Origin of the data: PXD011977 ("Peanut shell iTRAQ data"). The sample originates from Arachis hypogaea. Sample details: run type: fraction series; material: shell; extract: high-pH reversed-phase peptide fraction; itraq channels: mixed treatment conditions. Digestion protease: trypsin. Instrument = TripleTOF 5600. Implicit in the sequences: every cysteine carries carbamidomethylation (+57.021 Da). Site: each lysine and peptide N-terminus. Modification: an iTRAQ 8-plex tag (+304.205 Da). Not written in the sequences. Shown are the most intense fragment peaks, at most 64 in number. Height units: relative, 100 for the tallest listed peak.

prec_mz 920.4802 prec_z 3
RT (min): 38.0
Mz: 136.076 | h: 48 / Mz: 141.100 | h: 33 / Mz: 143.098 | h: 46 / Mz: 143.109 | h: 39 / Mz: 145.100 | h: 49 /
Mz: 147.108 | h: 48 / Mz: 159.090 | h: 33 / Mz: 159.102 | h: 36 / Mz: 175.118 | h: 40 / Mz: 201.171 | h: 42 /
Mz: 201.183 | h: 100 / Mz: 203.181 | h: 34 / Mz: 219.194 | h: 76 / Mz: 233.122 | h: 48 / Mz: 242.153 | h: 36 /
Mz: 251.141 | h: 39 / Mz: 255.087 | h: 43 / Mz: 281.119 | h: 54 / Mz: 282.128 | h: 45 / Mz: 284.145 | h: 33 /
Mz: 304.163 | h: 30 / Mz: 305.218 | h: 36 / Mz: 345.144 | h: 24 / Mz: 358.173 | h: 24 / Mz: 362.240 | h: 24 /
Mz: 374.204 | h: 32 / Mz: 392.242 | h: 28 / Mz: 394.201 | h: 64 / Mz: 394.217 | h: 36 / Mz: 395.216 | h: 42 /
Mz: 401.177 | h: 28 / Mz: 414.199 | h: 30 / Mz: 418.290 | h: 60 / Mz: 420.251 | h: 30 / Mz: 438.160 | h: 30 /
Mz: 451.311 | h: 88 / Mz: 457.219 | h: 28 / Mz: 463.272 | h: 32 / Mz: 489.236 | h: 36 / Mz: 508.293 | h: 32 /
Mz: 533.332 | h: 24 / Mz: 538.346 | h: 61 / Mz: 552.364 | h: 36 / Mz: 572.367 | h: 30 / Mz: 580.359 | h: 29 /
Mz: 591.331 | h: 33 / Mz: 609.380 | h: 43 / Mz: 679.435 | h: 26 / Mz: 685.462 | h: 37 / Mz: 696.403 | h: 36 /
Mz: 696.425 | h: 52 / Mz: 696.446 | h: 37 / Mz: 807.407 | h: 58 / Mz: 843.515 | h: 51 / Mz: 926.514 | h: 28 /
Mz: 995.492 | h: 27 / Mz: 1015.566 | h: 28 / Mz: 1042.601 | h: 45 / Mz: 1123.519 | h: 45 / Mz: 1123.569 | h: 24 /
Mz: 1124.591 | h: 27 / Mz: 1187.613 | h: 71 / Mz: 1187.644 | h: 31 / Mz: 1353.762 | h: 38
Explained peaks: 451.311 y1 +K, 552.364 y2 +T, 1353.762 y9, 392.242 b1 +S, 463.272 b2 +A, 591.331 b3 +Q, 807.407 b5 +TD, 995.492 b7 +ST, 1123.569 b8 +Q, 136.076 Imm-Y, 159.090 Imm-W
Proposed peptide: SAQTDSTQPWPYLDEALTK
P(correct): 0.90
Next best: none
PTMs: only the fixed ones
Chemical formula: C109[13C]14H191N29[15N]2O40
Calculated mass: 2758.4275 Da
Explained intensity: 17%
Backbone bonds with an ion: 9 of 18
Protein match: Longin domain-containing protein (Ahy_A03g014561, A0A445DY11)
Position in protein: 206-224
Organism: Arachis hypogaea